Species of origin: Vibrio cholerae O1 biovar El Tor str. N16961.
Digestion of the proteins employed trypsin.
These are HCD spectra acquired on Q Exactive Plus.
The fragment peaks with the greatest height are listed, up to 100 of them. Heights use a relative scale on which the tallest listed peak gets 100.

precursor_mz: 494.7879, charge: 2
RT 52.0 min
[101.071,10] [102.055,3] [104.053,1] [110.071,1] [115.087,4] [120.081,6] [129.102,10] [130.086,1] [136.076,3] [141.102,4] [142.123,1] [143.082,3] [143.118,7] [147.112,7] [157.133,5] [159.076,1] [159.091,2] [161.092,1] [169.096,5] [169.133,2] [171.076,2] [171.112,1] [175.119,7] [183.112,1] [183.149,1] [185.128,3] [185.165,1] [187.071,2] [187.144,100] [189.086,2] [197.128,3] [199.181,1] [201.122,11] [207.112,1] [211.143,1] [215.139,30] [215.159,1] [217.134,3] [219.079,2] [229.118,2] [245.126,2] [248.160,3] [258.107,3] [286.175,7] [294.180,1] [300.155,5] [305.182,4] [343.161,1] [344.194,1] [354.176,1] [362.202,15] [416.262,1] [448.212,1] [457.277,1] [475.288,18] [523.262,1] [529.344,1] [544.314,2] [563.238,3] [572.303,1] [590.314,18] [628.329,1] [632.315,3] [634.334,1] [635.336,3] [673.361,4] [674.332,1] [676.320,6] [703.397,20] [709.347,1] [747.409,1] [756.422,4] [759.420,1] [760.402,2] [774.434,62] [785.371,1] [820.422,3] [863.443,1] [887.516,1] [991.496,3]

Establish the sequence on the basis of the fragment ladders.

The precursor m/z of 494.7879 at charge 2+ translates to a neutral mass of 987.561 Da.

y series read C-terminus first; origin at water plus a proton (19.018):
y1 147.112: +128.094 = K
y2 248.160: +101.048 = T
y3 305.182: +57.022 = G
y4 362.202: +57.020 = G
y5 475.288: +113.086 = L/I
y6 590.314: +115.026 = D
y7 703.397: +113.083 = L/I
y8 774.434: +71.037 = A
y9 887.516: +113.082 = L/I
What remains between the final y ion and the whole peptide (MH+)? 101.05 = T

Start at 1.007 (a proton) and follow the b series from the N-terminus:
b2 215.139: +214.132 = a mass that would fit L/I + T
b3 286.175: +71.036 = A

Answer: the peptide is TLAIDIGGTK, with calculated mass 987.560 Da. Note that the steps do not separate L from I.

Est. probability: 0.99
Assigned peaks:
y1-18: 129.102
y1-17: 130.086
int(IG-28): 143.118
y1: 147.112
int(LA-28): 157.133
int(GT): 159.076
int(IG): 171.112
int(LA): 185.128
a2: 187.144
b2-18: 197.128
int(ID-28): 201.122
b2: 215.139
int(ID): 229.118
y2: 248.160
b3: 286.175
int(AID): 300.155
y3: 305.182
int(DIGG): 343.161
y4-18: 344.194
y4: 362.202
y5-18: 457.277
y5: 475.288
y6-18: 572.303
y6: 590.314
y7: 703.397
y8-18: 756.422
y8: 774.434
y9: 887.516